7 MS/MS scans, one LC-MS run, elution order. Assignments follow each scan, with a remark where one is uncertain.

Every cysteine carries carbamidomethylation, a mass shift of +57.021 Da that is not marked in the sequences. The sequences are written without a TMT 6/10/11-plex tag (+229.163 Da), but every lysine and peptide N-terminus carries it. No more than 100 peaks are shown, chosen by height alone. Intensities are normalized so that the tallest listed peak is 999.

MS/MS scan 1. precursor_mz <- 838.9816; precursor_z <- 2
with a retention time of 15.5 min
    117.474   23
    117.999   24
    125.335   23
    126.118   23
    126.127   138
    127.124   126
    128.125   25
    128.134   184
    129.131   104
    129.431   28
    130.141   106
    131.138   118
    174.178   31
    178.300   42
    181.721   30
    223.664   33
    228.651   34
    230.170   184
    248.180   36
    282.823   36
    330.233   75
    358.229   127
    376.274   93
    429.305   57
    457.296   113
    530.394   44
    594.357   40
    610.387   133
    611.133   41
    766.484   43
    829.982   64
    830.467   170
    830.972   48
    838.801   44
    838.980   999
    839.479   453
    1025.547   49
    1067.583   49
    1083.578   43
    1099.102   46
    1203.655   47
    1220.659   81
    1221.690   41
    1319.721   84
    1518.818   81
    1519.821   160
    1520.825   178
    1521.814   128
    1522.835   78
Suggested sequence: QVHTSERPHK
Est. probability: 85%
Modified residues: only the fixed ones; Stretches of unproven order: T4-E6, P8-H9
Identified fragments: reporter ion = 126.118, reporter ion = 126.127, reporter ion = 127.124, reporter ion = 128.125, reporter ion = 128.134, reporter ion = 129.131, reporter ion = 130.141, reporter ion = 131.138, intact tag = 230.170, a1 = 330.233, b1 = 358.229, y1 = 376.274, a2 = 429.305, b2 = 457.296, b3 = 594.357, y3 = 610.387, y4 = 766.484, parent-18(2+) = 829.982, parent-17(2+) = 830.467, parent-17(2+) M+1 = 830.972, parent(2+) = 838.980, parent(2+) M+1 = 839.479, b7 = 1067.583, y8-17 = 1203.655, y8 = 1220.659, y9 = 1319.721

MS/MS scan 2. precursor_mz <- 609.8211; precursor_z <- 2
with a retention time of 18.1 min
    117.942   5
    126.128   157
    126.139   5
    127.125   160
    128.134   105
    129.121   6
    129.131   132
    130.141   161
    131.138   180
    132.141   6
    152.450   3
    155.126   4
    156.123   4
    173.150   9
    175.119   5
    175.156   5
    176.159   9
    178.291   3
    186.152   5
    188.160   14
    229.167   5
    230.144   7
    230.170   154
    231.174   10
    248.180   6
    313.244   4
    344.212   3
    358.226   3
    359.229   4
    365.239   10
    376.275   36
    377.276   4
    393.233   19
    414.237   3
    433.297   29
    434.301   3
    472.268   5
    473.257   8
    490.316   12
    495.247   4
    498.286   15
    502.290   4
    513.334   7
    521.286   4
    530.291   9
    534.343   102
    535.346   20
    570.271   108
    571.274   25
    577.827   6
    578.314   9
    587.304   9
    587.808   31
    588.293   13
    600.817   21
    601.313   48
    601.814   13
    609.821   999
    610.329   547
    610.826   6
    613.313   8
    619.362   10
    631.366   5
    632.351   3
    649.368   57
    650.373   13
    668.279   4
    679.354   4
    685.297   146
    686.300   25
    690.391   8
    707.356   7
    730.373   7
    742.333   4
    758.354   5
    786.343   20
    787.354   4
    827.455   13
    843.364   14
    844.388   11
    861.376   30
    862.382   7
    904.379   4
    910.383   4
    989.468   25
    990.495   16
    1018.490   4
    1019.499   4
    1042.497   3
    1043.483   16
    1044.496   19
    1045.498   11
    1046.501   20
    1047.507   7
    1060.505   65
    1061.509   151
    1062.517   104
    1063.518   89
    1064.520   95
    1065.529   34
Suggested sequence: unassigned

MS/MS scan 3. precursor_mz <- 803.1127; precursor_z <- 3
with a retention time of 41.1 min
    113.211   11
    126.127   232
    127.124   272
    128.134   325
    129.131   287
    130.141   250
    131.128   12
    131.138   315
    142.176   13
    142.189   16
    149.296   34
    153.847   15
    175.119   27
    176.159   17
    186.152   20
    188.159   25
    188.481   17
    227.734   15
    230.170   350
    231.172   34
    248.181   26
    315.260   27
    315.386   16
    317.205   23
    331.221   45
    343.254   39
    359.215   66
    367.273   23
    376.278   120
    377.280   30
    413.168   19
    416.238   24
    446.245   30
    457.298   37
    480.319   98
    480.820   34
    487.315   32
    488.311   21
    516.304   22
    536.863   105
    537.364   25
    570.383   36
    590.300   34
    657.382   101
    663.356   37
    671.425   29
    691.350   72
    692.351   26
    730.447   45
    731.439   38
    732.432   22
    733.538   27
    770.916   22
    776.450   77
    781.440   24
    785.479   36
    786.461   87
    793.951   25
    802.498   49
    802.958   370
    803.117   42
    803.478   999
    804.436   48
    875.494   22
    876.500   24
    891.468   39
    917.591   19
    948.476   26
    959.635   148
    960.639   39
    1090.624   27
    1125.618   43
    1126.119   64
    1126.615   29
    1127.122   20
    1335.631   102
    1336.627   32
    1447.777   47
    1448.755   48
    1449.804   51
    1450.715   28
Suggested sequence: ESSGTLSGNTGDIPEKK
Est. probability: 99%
Modified residues: only the fixed ones; Stretches of unproven order: S3-G4, L6-S7, G8-D12, P14-E15
Identified fragments: reporter ion = 126.127, reporter ion = 127.124, reporter ion = 128.134, reporter ion = 129.131, reporter ion = 130.141, reporter ion = 131.138, intact tag = 230.170, intact tag M+1 = 231.172, a1 = 331.221, b1 = 359.215, y2(2+) = 367.273, y1 = 376.278, y1 M+1 = 377.280, b2 = 446.245, y4(2+) = 480.319, y4(2+) M+1 = 480.820, y5(2+) = 536.863, y5(2+) M+1 = 537.364, b4 = 590.300, a5 = 663.356, b5 = 691.350, b5 M+1 = 692.351, y2 = 733.538, y11-17(2+) = 793.951, parent(3+) = 803.117, b7 = 891.468, y4 = 959.635, y4 M+1 = 960.639, b12 = 1335.631, b12 M+1 = 1336.627

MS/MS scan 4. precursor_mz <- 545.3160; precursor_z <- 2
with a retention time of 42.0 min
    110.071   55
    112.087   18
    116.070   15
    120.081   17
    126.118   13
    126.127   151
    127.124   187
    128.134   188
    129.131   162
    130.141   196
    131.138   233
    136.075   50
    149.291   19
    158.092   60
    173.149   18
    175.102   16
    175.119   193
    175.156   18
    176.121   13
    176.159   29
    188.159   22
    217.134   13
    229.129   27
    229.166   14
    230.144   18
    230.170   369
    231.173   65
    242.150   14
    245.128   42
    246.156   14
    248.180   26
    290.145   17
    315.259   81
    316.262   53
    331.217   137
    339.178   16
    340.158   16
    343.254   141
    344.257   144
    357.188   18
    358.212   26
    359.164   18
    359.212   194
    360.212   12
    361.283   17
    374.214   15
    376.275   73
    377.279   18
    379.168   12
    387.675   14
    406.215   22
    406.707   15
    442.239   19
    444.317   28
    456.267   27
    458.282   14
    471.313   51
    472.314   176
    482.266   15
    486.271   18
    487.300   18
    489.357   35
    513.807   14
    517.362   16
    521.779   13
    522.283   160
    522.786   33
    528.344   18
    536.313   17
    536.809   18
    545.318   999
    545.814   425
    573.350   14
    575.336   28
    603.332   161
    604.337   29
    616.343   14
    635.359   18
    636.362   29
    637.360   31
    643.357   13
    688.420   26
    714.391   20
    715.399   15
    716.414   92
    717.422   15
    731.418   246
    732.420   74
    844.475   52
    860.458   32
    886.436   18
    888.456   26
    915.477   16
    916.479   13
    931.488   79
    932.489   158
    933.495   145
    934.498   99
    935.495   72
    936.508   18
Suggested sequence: EPFIQAR
Est. probability: 90%
Modified residues: only the fixed ones; Stretches of unproven order: none
Identified fragments: immonium R-17 = 112.087, immonium F = 120.081, reporter ion = 126.118, reporter ion = 126.127, reporter ion = 127.124, reporter ion = 128.134, reporter ion = 129.131, reporter ion = 130.141, reporter ion = 131.138, y1-17 = 158.092, y1 = 175.119, y1 M+1 = 176.121, y2-17 = 229.129, intact tag = 230.170, intact tag M+1 = 231.173, y2 = 246.156, a1 = 331.217, y3-17 = 357.188, internal-PFI = 358.212, b1 = 359.212, y3 = 374.214, b2 = 456.267, internal-PFIQ = 486.271, y4 = 487.300, parent-18(2+) = 536.313, parent(2+) = 545.318, parent(2+) M+1 = 545.814, a3 = 575.336, b3 = 603.332, b3 M+1 = 604.337, a4 = 688.420, y6-17 = 714.391, y6-17 M+1 = 715.399, b4 = 716.414, b4 M+1 = 717.422, y6 = 731.418, y6 M+1 = 732.420, b5 = 844.475

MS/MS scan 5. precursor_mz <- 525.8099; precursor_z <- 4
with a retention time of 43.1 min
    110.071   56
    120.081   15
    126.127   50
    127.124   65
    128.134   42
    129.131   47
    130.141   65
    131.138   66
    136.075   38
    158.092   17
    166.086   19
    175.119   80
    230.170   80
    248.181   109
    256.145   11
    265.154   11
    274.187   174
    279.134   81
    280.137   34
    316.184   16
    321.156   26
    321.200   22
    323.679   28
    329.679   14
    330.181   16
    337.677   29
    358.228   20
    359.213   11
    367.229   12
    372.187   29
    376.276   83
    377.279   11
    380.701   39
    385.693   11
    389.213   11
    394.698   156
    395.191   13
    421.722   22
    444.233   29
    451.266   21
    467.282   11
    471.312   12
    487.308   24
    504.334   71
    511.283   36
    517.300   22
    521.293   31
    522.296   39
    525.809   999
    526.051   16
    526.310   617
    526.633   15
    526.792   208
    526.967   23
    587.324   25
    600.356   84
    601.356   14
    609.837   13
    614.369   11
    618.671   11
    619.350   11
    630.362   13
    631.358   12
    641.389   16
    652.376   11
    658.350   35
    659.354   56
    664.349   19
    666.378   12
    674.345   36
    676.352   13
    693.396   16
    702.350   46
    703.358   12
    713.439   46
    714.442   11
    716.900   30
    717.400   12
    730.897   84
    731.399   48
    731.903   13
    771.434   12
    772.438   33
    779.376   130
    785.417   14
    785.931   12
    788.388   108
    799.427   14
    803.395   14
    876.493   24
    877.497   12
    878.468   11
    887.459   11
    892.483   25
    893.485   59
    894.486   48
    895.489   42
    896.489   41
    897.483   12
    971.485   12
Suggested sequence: none found

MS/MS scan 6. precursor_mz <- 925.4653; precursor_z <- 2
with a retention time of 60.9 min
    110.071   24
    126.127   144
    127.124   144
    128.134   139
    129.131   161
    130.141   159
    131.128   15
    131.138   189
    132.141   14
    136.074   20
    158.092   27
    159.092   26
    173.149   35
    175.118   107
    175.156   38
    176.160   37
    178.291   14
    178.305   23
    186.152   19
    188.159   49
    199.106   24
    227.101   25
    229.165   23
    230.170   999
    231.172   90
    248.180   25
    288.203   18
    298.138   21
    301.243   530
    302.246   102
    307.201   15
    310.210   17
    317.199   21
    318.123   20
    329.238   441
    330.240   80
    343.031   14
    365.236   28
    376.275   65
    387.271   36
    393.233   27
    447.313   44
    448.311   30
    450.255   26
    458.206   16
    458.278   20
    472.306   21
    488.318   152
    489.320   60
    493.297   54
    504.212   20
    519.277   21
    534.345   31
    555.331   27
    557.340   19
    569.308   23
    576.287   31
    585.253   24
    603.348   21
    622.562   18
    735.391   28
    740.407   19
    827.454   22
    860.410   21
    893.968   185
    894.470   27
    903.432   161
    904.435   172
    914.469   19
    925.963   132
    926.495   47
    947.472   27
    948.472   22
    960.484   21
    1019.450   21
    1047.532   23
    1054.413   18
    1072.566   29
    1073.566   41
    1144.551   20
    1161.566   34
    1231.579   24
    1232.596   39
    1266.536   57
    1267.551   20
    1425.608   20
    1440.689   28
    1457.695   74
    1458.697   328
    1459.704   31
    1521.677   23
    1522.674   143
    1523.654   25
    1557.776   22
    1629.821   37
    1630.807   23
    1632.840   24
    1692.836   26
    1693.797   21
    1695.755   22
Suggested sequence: VPEANSSWM[Oxidation]DTVIR
Est. probability: 85%
Modified residues: oxidation on M9; Stretches of unproven order: P2-E3, A4-N5, W8-M9
Identified fragments: reporter ion = 126.127, reporter ion = 127.124, reporter ion = 128.134, reporter ion = 129.131, reporter ion = 130.141, reporter ion = 131.138, reporter ion M+1 = 132.141, y1-17 = 158.092, immonium W = 159.092, y1 = 175.118, intact tag = 230.170, intact tag M+1 = 231.172, y2 = 288.203, internal-PEA = 298.138, a1 = 301.243, a1 M+1 = 302.246, b1 = 329.238, b1 M+1 = 330.240, y3 = 387.271, y4 = 488.318, y4 M+1 = 489.320, b3 = 555.331, y5 = 603.348, b5 = 740.407, b6 = 827.454, b7 = 914.469, y13-64 = 1457.695, y13 = 1521.677

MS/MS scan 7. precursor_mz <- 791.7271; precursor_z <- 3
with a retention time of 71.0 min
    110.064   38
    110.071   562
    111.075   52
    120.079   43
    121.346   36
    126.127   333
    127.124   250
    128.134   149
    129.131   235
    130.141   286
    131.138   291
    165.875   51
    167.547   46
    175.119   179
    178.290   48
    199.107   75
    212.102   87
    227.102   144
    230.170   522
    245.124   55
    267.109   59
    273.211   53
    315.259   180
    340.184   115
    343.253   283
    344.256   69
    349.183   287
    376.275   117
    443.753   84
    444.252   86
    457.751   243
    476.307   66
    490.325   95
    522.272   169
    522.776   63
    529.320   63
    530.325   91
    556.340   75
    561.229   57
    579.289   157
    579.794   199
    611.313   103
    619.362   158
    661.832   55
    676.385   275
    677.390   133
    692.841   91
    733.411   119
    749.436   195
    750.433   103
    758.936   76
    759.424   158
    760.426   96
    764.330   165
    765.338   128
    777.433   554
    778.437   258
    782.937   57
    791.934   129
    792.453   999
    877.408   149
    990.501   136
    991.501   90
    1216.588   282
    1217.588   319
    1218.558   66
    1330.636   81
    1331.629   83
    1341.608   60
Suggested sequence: unknown

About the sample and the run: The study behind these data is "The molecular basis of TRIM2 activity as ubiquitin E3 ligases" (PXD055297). Species in the dataset: Homo sapiens and Mus musculus. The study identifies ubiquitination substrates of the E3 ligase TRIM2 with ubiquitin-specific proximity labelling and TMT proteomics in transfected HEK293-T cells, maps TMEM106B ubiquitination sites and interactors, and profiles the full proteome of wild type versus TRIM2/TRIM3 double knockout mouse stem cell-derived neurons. Lysis, reduction/alkylation, SP3 trypsin digestion, TMT isobaric labelling, pooling, offline high pH reversed-phase fractionation; nanoLC C18 with DDA on Orbitrap Fusion Lumos, positive mode. Recorded for this sample: method: TMT isobaric labelling, high pH reversed-phase fractionation, nanoLC-MS/MS DDA; fraction: fraction 10. Proteolytic enzyme: trypsin. Fragmentation mode: HCD.